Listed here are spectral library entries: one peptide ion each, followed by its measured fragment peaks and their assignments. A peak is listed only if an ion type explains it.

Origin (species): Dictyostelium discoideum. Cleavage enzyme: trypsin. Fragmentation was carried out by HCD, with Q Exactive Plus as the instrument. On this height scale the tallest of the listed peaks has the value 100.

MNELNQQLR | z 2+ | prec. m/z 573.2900
158.0928|8 "y1-NH3"
175.1192|46 "y1"
216.0973|7 "internal NE-CO"
226.0822|14 "internal NE-H2O"
229.0645|25 "b2-NH3"
243.1085|10 "internal NQ"
244.0927|21 "internal NE"
246.0908|63 "b2"
288.2030|25 "y2"
339.1663|7 "internal NEL-H2O"
357.1758|7 "internal NEL"
358.1065|15 "b3-NH3"
375.1335|39 "b3"
399.2351|8 "y3-NH3"
416.2615|19 "y3"
488.2180|11 "b4"
507.7692|11 "y8++"
527.2932|8 "y4-NH3"
544.3217|28 "y4"
564.2875|9 "p-H2O++"
564.7793|31 "p-NH3++"
641.3360|14 "y5-NH3"
658.3631|100 "y5"
771.4473|57 "y6"
882.4790|7 "y7-H2O"
900.4896|70 "y7"
1014.5332|29 "y8"
Conf.: 0.99

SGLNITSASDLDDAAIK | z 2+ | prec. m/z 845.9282
129.1020|13 "y1-H2O"
147.1123|31 "y1"
200.1385|33 "internal LN-CO"
228.1338|45 "internal LN"
258.1441|31 "b3"
260.1964|23 "y2"
354.1780|11 "b4-H2O"
372.1884|56 "b4"
373.1359|9 "internal DDAA"
402.2690|21 "y4"
457.2772|10 "a5"
468.2469|24 "b5-NH3"
485.2729|33 "b5"
517.2988|29 "y5"
586.3214|9 "b6"
744.3947|10 "b8"
745.4114|12 "y7"
860.4330|21 "y8"
947.4768|49 "y9"
1018.5080|31 "y10"
1105.5400|53 "y11"
1206.5817|100 "y12"
1319.6665|9 "y13"
Conf.: 0.99

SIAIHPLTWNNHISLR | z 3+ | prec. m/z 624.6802
159.0911|23 "imm. W"
173.1286|100 "a2"
175.1196|41 "y1"
183.1493|50 "internal PL-CO"
201.1235|74 "b2"
211.1440|29 "internal PL"
235.1189|17 "internal HP"
251.1496|20 "internal IH"
272.1598|46 "b3"
322.1875|17 "internal AIH"
375.2375|30 "y3"
488.3197|34 "y4"
522.3029|16 "b5"
557.9781|16 "y14+++"
675.8663|51 "y11++"
744.3980|25 "y12++"
836.4479|20 "y14++"
853.4675|25 "y7"
1140.5946|20 "y9"
1350.7263|19 "y11"
Conf.: 0.99

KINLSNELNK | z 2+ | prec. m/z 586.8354
129.1025|100 "y1-H2O"
130.0865|17 "y1-NH3"
147.1130|18 "y1"
214.1910|3 "a2"
242.1869|5 "b2"
244.1292|10 "y2-NH3"
261.1556|15 "y2"
331.1258|6 "internal SNE"
444.2125|3 "internal LSNE"
578.3245|9 "p-NH3++"
704.3520|11 "y6"
799.4352|3 "b7"
817.4527|3 "y7"
931.4806|17 "y8"
1044.5807|8 "y9"
Conf.: 0.99